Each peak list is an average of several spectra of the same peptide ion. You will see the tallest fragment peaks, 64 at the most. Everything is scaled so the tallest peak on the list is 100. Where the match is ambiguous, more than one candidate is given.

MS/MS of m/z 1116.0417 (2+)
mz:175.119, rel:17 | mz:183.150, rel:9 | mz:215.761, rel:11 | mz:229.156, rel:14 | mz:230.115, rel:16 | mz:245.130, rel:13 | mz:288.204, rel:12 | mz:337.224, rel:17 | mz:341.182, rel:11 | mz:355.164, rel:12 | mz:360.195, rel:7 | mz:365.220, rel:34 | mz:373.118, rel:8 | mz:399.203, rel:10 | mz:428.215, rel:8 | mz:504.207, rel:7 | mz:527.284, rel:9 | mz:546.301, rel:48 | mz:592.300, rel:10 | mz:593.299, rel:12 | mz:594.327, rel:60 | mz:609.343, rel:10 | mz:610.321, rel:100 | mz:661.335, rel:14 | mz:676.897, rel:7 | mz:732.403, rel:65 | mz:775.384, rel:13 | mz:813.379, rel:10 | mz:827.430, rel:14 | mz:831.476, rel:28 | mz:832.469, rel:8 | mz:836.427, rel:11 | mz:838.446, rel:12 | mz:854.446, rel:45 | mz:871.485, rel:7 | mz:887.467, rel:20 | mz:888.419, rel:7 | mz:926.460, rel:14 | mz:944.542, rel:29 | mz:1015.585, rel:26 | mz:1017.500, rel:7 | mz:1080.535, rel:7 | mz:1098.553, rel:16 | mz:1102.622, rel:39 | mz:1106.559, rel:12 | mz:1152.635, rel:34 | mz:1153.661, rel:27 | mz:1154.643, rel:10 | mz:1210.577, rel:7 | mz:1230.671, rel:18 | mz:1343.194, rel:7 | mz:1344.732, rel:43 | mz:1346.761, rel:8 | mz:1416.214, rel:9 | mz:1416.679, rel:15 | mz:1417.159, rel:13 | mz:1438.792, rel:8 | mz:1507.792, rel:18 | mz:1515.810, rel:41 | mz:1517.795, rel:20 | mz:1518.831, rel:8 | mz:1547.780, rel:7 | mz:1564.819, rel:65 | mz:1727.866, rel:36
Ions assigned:
| m/z | ion |
|---|---|
| 175.119 | y1 |
| 373.118 | b4-H2O |
| 504.207 | b5 |
| 546.301 | y5 |
| 732.403 | y7 |
| 831.476 | y8 |
| 832.469 | y8 M+1 |
| 944.542 | y9 |
| 1015.585 | y10 |
| 1102.622 | y11 |
| 1230.671 | y12 |
| 1344.732 | y13 |
| 1507.792 | y14 |
| 1547.780 | y15-NH3 |
| 1564.819 | y15 |
| 1727.866 | y16 |
Ranking:
1) GDMSLYGYNQSALVSVGSQVR, probability 0.99
Molecular formula: C95H151N27O33S | Calculated mass: 2230.0688 Da | From protein: Murein hydrolase activator EnvC (envC, P37690) | Residues: 361-381 | Species: Escherichia coli | Order not shown by the fragments: G1-L5, S15-V16, G17-V20

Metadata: Sample species: Escherichia coli. Ion dissociation was performed by HCD.